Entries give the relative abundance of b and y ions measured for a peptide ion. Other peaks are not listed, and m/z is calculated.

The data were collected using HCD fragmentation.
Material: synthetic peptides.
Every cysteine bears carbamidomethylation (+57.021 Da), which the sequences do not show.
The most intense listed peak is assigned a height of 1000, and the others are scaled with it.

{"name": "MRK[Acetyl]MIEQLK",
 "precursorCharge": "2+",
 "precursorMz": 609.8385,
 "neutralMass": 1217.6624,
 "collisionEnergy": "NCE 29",
 "mass_to_charge": [147.113, 259.153, 260.197, 288.149, 388.255, 416.214, 458.254, 480.244, 517.298, 536.786, 589.295, 630.382, 702.379, 761.423, 831.422, 959.480, 1072.564],
 "int": [710, 20, 390, 50, 130, 190, 30, 300, 100, 90, 150, 50, 370, 60, 720, 1000, 650],
 "annotation": ["y(1)", "y(4)(2+)", "y(2)", "b(2)", "y(3)", "b(6)(2+)", "b(3)", "b(7)(2+)", "y(4)", "b(8)(2+)", "b(4)", "y(5)", "b(5)", "y(6)", "b(6)", "b(7)", "b(8)"]}

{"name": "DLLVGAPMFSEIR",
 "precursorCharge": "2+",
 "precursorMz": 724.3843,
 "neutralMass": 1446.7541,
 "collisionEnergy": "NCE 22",
 "mass_to_charge": [175.119, 229.118, 288.203, 342.202, 440.223, 441.271, 475.742, 498.292, 504.278, 553.787, 569.329, 610.329, 651.346, 879.439, 950.476, 1007.498, 1106.566, 1219.650],
 "int": [40, 290, 20, 840, 30, 400, 10, 120, 20, 170, 400, 230, 20, 860, 140, 1000, 340, 30],
 "annotation": ["y(1)", "b(2)", "y(2)", "b(3)", "y(7)(2+)", "b(4)", "y(8)(2+)", "b(5)", "y(4)", "y(10)(2+)", "b(6)", "y(11)(2+)", "y(5)", "y(7)", "y(8)", "y(9)", "y(10)", "y(11)"]}

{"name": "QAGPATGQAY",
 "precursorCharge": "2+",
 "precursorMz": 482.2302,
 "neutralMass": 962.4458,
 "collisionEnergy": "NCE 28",
 "mass_to_charge": [182.081, 200.103, 253.118, 257.124, 381.177, 425.214, 438.198, 526.262, 539.246, 583.283, 711.342, 764.357, 782.379],
 "int": [1000, 50, 450, 60, 20, 120, 10, 190, 20, 140, 300, 100, 120],
 "annotation": ["y(1)", "b(2)", "y(2)", "b(3)", "y(3)", "b(5)", "y(4)", "b(6)", "y(5)", "b(7)", "b(8)", "y(8)", "b(9)"]}

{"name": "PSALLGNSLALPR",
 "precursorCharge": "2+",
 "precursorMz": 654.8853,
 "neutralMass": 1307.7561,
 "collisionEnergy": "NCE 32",
 "mass_to_charge": [175.119, 185.092, 256.129, 272.172, 369.213, 385.256, 456.293, 482.297, 539.319, 569.377, 653.362, 656.409, 740.394, 770.452, 827.473, 940.557, 1053.641, 1124.679, 1211.711],
 "int": [90, 220, 540, 210, 490, 90, 110, 100, 20, 40, 30, 110, 30, 140, 1000, 550, 170, 150, 140],
 "annotation": ["y(1)", "b(2)", "b(3)", "y(2)", "b(4)", "y(3)", "y(4)", "b(5)", "b(6)", "y(5)", "b(7)", "y(6)", "b(8)", "y(7)", "y(8)", "y(9)", "y(10)", "y(11)", "y(12)"]}

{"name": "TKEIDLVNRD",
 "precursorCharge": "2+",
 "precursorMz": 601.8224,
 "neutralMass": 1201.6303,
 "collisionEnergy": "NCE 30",
 "mass_to_charge": [230.150, 359.193, 404.189, 472.277, 503.257, 535.304, 551.299, 587.304, 616.341, 700.388, 731.368, 799.456, 844.452, 973.495],
 "int": [440, 300, 100, 80, 160, 40, 220, 110, 270, 30, 460, 20, 480, 1000],
 "annotation": ["b(2)", "b(3)", "y(3)", "b(4)", "y(4)", "b(9)(2+)", "y(9)(2+)", "b(5)", "y(5)", "b(6)", "y(6)", "b(7)", "y(7)", "y(8)"]}

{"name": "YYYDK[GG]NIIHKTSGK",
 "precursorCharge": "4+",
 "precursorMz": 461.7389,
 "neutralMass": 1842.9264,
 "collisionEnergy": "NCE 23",
 "mass_to_charge": [147.113, 260.658, 327.134, 329.188, 385.730, 392.214, 413.910, 424.185, 442.272, 452.253, 490.197, 499.293, 506.607, 520.309, 560.962, 605.224, 620.362, 657.368, 677.875, 759.407],
 "int": [10, 10, 140, 50, 140, 20, 50, 10, 70, 70, 10, 120, 1000, 20, 440, 20, 30, 40, 60, 20],
 "annotation": ["y(1)", "y(5)(2+)", "b(2)", "y(6)(2+)", "y(7)(2+)", "y(4)", "y(10)(3+)", "b(5)(2+)", "y(8)(2+)", "y(11)(3+)", "b(3)", "y(9)(2+)", "y(12)(3+)", "y(5)", "y(13)(3+)", "b(4)", "y(10)(2+)", "y(6)", "y(11)(2+)", "y(12)(2+)"]}

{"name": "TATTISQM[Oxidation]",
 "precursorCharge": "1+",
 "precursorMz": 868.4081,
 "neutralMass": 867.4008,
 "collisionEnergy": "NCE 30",
 "mass_to_charge": [166.053, 173.092, 274.140, 294.112, 375.187, 381.144, 488.271, 494.228, 575.304, 595.276, 696.323],
 "int": [626, 165, 99, 439, 242, 1000, 176, 220, 55, 88, 77],
 "annotation": ["y(1)", "b(2)", "b(3)", "y(2)", "b(4)", "y(3)", "b(5)", "y(4)", "b(6)", "y(5)", "y(6)"]}

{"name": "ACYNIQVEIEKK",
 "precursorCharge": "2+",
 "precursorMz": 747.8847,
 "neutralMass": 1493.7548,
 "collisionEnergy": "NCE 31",
 "mass_to_charge": [147.113, 232.075, 275.208, 395.138, 404.250, 493.798, 509.181, 517.334, 550.819, 622.265, 632.351, 646.377, 712.366, 745.445, 750.324, 849.392, 873.504, 978.435, 986.588, 1091.519, 1100.631, 1263.694],
 "int": [120, 1000, 270, 150, 170, 20, 210, 200, 40, 180, 170, 280, 160, 320, 30, 30, 520, 20, 290, 20, 370, 420],
 "annotation": ["y(1)", "b(2)", "y(2)", "b(3)", "y(3)", "y(8)(2+)", "b(4)", "y(4)", "y(9)(2+)", "b(5)", "y(10)(2+)", "y(5)", "y(11)(2+)", "y(6)", "b(6)", "b(7)", "y(7)", "b(8)", "y(8)", "b(9)", "y(9)", "y(10)"]}

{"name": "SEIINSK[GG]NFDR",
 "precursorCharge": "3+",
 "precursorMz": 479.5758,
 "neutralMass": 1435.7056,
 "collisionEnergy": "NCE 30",
 "mass_to_charge": [175.119, 217.082, 219.111, 276.132, 290.146, 330.166, 397.201, 437.214, 440.717, 443.250, 497.739, 551.257, 554.281, 557.293, 610.823, 793.395, 880.427, 994.470, 1107.554],
 "int": [260, 1000, 10, 10, 150, 250, 60, 300, 330, 30, 380, 840, 320, 20, 130, 170, 460, 840, 80],
 "annotation": ["y(1)", "b(2)", "y(3)(2+)", "y(4)(2+)", "y(2)", "b(3)", "y(5)(2+)", "y(3)", "y(6)(2+)", "b(4)", "y(7)(2+)", "y(4)", "y(8)(2+)", "b(5)", "y(9)(2+)", "y(5)", "y(6)", "y(7)", "y(8)"]}

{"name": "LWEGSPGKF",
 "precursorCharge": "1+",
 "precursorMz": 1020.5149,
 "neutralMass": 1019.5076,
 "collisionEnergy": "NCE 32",
 "mass_to_charge": [294.181, 300.171, 351.203, 429.213, 448.255, 535.287, 573.267, 592.309, 721.352, 855.436, 907.431],
 "int": [180, 120, 110, 30, 1000, 90, 40, 130, 120, 40, 60],
 "annotation": ["y(2)", "b(2)", "y(3)", "b(3)", "y(4)", "y(5)", "b(5)", "y(6)", "y(7)", "b(8)", "y(8)"]}

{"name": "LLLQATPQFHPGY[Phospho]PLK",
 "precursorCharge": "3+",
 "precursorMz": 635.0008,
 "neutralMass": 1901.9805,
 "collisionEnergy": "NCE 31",
 "mass_to_charge": [147.113, 227.175, 340.259, 357.250, 377.680, 519.744, 600.279, 632.300, 657.301, 682.824, 718.342, 754.354, 782.371, 838.913, 891.412, 895.456, 1038.481, 1263.592, 1364.640, 1435.677],
 "int": [90, 660, 70, 150, 20, 20, 20, 1000, 60, 290, 280, 490, 30, 150, 130, 20, 120, 290, 30, 50],
 "annotation": ["y(1)", "b(2)", "b(3)", "y(3)", "y(6)(2+)", "y(8)(2+)", "y(4)", "y(10)(2+)", "y(5)", "y(11)(2+)", "y(12)(2+)", "y(6)", "y(13)(2+)", "y(14)(2+)", "y(7)", "y(15)(2+)", "y(8)", "y(10)", "y(11)", "y(12)"]}